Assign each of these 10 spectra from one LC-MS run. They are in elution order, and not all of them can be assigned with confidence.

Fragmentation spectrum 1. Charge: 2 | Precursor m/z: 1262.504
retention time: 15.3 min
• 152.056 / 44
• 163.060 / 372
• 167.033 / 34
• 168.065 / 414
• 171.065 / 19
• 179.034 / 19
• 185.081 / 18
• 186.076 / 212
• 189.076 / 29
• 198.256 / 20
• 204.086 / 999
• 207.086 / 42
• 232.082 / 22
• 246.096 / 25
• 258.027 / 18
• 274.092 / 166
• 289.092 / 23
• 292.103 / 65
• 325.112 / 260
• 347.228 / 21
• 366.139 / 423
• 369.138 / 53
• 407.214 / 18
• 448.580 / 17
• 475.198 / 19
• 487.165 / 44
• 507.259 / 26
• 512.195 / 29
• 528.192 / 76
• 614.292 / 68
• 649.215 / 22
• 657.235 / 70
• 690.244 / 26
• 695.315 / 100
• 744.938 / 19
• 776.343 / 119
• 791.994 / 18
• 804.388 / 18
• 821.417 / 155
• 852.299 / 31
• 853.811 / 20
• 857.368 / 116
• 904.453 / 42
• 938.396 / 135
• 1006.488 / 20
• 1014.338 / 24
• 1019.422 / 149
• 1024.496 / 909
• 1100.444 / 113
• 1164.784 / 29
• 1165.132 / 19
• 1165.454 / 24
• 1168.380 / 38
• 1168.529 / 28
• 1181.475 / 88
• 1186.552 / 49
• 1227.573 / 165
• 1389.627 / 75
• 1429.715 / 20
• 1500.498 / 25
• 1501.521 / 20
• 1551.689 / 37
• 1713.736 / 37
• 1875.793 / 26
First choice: SLNC[Carbamidomethyl]TVK, glycosylated (about 1703 Da of glycan, composition uncertain) [good]
Matched peaks: HexNAc oxonium = 204.086; Y1 = 1024.496; HexHexNAc oxonium = 366.139; HexNAc-2H2O oxonium = 168.065; HexNAc-H2O oxonium = 186.076; Y2 = 1227.573; Y0 = 821.417; Y4²⁺ = 776.343; Y5²⁺ = 857.368; Y3²⁺ = 695.315; Hex2HexNAc oxonium = 528.192; Y3 = 1389.627; Y2²⁺ = 614.292; Y4 = 1551.689; Y5 = 1713.736; y4 = 507.259; y3 = 347.228; b4 = 475.198

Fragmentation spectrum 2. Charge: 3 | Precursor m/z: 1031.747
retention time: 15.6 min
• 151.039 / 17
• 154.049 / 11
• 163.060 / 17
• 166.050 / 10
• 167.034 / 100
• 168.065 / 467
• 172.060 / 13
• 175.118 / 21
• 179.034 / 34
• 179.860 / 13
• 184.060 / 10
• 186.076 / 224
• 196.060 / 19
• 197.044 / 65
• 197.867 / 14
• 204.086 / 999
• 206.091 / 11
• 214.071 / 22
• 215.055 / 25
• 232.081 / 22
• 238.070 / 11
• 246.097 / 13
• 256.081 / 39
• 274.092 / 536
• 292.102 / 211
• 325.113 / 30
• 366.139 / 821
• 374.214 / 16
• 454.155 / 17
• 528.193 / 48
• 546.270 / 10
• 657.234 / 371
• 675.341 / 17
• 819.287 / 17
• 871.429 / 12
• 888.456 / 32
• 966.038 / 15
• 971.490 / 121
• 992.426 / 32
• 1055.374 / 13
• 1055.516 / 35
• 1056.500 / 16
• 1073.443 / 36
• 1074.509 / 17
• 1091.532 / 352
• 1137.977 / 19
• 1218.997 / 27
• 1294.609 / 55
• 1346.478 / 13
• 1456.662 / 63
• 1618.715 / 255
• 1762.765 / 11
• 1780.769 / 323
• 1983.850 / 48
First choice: N[Glycan:HexNAc4Hex5NeuAc2]VTAEQAR [good]
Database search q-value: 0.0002 | Order not fixed by the main ion series: N1-V2, T3-E5, Q6-A7
Matched peaks: HexNAc oxonium = 204.086; HexHexNAc oxonium = 366.139; NeuAc-H2O oxonium = 274.092; HexNAc-2H2O oxonium = 168.065; HexHexNAcNeuAc oxonium = 657.234; Y1 = 1091.532; Y5 = 1780.769; Y4 = 1618.715; HexNAc-H2O oxonium = 186.076; NeuAc oxonium = 292.102; Y3 = 1456.662; Y2 = 1294.609; Hex2HexNAc oxonium = 528.193; Y0 = 888.456; y1 = 175.118; y6 = 675.341; y3 = 374.214; Y1²⁺ = 546.270

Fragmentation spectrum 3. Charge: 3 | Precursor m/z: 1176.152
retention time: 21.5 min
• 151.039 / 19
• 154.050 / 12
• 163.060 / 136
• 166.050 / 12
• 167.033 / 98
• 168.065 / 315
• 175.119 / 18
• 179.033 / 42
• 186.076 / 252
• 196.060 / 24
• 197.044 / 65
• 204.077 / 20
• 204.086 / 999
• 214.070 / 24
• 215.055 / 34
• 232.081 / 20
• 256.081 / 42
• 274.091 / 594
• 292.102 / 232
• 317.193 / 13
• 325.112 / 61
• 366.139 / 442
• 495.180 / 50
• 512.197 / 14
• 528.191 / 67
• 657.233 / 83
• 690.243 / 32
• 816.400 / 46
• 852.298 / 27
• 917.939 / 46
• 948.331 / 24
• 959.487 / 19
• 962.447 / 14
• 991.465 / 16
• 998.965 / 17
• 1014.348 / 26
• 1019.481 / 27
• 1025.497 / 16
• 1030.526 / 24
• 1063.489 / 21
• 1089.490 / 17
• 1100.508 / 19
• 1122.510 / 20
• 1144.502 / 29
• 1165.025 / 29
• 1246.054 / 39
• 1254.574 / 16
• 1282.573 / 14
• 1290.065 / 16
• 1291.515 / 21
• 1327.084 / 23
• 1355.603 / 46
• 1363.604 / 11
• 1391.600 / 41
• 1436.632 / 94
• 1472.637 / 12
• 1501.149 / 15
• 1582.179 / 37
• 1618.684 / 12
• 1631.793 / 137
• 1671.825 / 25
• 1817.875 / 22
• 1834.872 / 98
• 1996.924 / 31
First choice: no reliable match

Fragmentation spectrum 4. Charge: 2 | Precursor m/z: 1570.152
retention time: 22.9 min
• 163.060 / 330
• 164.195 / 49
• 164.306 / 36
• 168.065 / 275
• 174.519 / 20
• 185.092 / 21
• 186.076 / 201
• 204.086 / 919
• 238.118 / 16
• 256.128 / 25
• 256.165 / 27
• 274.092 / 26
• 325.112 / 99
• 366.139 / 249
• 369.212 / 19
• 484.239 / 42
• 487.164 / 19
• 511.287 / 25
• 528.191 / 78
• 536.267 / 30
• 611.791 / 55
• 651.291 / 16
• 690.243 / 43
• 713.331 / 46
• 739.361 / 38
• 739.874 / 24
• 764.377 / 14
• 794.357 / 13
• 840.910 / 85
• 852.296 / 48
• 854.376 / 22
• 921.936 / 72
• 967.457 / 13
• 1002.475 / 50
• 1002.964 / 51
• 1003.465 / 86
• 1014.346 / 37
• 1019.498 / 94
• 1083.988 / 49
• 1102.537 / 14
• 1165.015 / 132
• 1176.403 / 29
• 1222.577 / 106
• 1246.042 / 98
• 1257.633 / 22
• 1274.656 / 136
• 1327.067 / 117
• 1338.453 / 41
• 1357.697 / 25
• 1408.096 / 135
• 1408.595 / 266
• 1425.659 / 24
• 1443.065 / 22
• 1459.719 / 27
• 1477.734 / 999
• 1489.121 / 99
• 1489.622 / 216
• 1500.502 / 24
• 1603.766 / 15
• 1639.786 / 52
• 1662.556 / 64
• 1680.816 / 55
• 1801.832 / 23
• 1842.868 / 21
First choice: AAIPSALDTNSSK plus an N-glycan near 1865 Da; its composition is open [good]
Matched peaks: Y1 = 1477.734; HexNAc oxonium = 204.086; HexNAc-2H2O oxonium = 168.065; HexHexNAc oxonium = 366.139; HexNAc-H2O oxonium = 186.076; Y0 = 1274.656; y10 = 1019.498; Y4²⁺ M+1 = 1003.465; Y2²⁺ = 840.910; Hex2HexNAc oxonium = 528.191; Y3²⁺ = 921.936; Y2 = 1680.816; Y4²⁺ = 1002.964; y10-NH3 = 1002.475; Y5²⁺ = 1083.988; internal PSALD = 484.239; y5 = 536.267; b3 = 256.165; internal PSA = 256.128; b6 = 511.287; Y3 = 1842.868; internal PS = 185.092; internal AIPS = 369.212; y6 = 651.291; internal PSA-H2O = 238.118; y7 = 764.377

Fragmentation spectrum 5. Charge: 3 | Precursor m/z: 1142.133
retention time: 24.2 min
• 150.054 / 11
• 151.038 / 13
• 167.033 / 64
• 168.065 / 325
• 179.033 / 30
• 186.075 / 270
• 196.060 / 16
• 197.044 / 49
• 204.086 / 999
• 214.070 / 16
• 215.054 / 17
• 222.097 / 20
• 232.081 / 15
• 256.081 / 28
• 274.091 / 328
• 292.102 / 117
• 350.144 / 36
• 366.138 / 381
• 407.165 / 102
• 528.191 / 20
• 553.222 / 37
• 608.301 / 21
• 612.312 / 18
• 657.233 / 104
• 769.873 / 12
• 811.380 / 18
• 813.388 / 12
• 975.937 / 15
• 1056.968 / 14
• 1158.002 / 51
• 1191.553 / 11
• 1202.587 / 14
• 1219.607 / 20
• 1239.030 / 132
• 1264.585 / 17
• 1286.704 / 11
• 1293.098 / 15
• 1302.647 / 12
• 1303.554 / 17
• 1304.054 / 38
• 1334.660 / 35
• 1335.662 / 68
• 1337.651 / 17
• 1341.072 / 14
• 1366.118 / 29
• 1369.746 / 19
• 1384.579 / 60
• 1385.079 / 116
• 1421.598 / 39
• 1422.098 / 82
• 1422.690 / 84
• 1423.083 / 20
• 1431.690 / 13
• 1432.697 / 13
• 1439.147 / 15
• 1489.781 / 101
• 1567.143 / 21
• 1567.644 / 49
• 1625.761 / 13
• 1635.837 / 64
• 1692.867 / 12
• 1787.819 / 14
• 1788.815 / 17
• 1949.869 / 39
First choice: none found

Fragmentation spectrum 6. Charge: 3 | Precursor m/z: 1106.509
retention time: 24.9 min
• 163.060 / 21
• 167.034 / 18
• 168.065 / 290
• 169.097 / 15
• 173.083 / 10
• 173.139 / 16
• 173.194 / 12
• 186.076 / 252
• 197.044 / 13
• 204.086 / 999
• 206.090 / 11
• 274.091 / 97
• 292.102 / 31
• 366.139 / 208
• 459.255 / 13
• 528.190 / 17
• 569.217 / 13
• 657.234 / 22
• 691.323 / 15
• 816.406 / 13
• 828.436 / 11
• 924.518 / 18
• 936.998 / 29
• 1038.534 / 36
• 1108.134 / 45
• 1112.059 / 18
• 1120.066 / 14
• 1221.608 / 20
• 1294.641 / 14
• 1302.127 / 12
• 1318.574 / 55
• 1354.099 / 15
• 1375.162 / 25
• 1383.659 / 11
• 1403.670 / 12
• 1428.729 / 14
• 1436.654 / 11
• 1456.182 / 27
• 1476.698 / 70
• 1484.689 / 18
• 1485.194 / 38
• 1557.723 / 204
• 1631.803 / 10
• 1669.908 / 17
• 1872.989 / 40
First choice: unassigned

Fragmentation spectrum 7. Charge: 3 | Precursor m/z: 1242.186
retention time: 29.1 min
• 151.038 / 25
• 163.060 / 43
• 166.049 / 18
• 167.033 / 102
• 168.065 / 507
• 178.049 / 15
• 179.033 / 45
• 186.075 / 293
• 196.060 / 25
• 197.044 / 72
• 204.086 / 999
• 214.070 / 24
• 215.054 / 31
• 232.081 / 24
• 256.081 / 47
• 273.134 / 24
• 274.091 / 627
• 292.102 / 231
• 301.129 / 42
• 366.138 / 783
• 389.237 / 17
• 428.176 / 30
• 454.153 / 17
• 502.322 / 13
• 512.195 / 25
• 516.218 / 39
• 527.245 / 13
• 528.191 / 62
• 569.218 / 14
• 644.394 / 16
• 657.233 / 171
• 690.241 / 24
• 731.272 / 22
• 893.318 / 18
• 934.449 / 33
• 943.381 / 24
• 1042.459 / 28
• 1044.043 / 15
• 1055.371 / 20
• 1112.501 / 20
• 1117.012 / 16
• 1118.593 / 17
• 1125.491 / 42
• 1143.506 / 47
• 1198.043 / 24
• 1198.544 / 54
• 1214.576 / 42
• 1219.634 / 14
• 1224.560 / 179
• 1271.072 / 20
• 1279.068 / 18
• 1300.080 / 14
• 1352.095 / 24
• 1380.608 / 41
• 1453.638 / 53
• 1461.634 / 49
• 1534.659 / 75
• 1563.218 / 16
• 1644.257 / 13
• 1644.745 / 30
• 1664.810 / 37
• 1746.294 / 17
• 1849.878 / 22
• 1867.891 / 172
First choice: ETN[Glycan:HexNAc4Hex5Fuc1NeuAc1]TTSQMQAALLEK [good]
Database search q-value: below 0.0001 | Order not fixed by the main ion series: E1-T4, S6-Q9, L13-K15
Matched peaks: HexNAc oxonium = 204.086; HexHexNAc oxonium = 366.138; NeuAc-H2O oxonium = 274.091; HexNAc-2H2O oxonium = 168.065; HexNAc-H2O oxonium = 186.075; NeuAc oxonium = 292.102; Y1 = 1867.891; HexHexNAcNeuAc oxonium = 657.233; Hex2HexNAc oxonium = 528.191; Y4²⁺ M+1 = 1198.544; Y0 = 1664.810; Y1²⁺ = 934.449; b4-H2O = 428.176; HexHexNAcFuc oxonium = 512.195; Y4²⁺ = 1198.043; Y5²⁺ = 1279.068; y10 = 1118.593; y3 = 389.237; Y3²⁺ = 1117.012; y6 = 644.394; y11 = 1219.634; y4 = 502.322

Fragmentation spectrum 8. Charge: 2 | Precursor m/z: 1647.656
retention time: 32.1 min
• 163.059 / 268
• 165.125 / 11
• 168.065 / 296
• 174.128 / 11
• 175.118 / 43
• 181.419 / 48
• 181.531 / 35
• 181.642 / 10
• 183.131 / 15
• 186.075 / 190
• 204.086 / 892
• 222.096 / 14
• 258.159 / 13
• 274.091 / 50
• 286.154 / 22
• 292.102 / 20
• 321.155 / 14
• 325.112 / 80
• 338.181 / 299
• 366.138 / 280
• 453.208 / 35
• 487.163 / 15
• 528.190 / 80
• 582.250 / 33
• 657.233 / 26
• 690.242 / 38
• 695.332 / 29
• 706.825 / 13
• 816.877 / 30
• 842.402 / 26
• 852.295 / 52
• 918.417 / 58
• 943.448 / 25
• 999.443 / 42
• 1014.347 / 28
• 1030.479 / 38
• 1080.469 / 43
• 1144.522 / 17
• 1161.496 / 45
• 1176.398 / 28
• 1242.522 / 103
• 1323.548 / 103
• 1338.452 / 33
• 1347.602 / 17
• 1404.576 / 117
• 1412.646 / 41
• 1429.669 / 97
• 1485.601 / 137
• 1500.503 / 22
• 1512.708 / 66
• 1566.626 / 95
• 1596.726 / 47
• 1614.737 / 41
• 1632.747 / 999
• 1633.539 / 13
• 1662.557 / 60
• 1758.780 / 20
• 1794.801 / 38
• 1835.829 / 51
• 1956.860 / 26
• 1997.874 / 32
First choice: VWNSTFIEDYR with an N-glycan of about 1865 Da, composition not settled [good]
Matched peaks: Y1 = 1632.747; HexNAc oxonium = 204.086; y2 = 338.181; HexNAc-2H2O oxonium = 168.065; HexHexNAc oxonium = 366.138; HexNAc-H2O oxonium = 186.075; Y0 = 1429.669; Hex2HexNAc oxonium = 528.190; Y2²⁺ = 918.417; Y2 = 1835.829; Y5²⁺ = 1161.496; Y4²⁺ = 1080.469; y1 = 175.118; Y3²⁺ = 999.443; y8 = 1030.479; y3 = 453.208; y4 = 582.250; Y3 = 1997.874; Y1²⁺ = 816.877; y5 = 695.332; y6 = 842.402; y7 = 943.448; b2 = 286.154; y9 = 1144.522; y2-NH3 = 321.155; a2 = 258.159

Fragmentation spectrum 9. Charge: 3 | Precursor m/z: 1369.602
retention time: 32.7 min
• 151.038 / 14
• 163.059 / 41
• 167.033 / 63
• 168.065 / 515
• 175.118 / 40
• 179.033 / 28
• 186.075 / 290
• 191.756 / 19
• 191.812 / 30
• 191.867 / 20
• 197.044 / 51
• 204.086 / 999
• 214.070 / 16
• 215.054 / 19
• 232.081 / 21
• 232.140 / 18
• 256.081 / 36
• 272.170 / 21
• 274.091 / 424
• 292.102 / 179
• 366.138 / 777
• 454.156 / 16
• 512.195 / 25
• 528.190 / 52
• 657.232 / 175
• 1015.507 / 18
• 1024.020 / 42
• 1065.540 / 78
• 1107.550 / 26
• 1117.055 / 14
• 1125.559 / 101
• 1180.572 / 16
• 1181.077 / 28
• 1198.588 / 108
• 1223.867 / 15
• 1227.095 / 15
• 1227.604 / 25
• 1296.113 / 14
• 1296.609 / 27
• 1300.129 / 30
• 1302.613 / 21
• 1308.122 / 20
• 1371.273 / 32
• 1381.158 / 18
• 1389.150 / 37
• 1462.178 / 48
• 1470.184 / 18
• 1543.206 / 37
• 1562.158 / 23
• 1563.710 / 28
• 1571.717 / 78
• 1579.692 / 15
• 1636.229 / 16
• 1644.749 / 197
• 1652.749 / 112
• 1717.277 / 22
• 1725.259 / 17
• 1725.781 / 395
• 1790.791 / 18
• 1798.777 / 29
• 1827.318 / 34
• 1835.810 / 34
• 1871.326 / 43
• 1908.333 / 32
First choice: no reliable match

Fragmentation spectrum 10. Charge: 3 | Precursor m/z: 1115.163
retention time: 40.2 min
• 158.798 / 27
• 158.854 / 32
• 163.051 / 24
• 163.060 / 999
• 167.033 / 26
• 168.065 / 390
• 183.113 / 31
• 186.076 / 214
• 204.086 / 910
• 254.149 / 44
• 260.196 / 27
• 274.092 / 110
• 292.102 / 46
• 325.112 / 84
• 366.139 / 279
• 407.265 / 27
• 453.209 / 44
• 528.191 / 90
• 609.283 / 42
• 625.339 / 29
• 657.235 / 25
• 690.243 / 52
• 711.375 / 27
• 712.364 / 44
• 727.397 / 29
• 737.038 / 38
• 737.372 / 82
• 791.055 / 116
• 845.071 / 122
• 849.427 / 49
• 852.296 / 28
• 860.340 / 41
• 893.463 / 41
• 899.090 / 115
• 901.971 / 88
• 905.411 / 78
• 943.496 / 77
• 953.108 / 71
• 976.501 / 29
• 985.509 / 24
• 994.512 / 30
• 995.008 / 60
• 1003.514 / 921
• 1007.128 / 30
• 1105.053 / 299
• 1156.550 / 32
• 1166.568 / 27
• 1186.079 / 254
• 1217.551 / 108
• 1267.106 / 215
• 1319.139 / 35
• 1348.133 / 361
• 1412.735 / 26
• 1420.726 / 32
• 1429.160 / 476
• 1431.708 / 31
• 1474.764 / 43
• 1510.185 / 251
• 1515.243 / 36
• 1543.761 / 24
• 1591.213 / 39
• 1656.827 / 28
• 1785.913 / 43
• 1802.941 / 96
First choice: LSALDNLLNHSSMFLK plus an N-glycan near 1541 Da; its composition is open [good]
Matched peaks: Y1²⁺ = 1003.514; HexNAc oxonium = 204.086; HexNAc-2H2O oxonium = 168.065; Y5²⁺ = 1348.133; Y2²⁺ = 1105.053; HexHexNAc oxonium = 366.139; Y3²⁺ = 1186.079; Y4²⁺ = 1267.106; HexNAc-H2O oxonium = 186.076; Y4³⁺ = 845.071; Y3³⁺ = 791.055; Y5³⁺ = 899.090; Y0 = 1802.941; Hex2HexNAc oxonium = 528.191; Y0²⁺ = 901.971; Y2³⁺ M+1 = 737.372; y7 = 849.427; b3-H2O = 254.149; y6 = 712.364; Y2³⁺ = 737.038; b2-H2O = 183.113; b7 = 727.397; y5 = 625.339; b15 = 1656.827; y2 = 260.196; y3 = 407.265; b14 = 1543.761

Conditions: Digestion of the proteins employed trypsin. The experiment used HCD for fragmentation.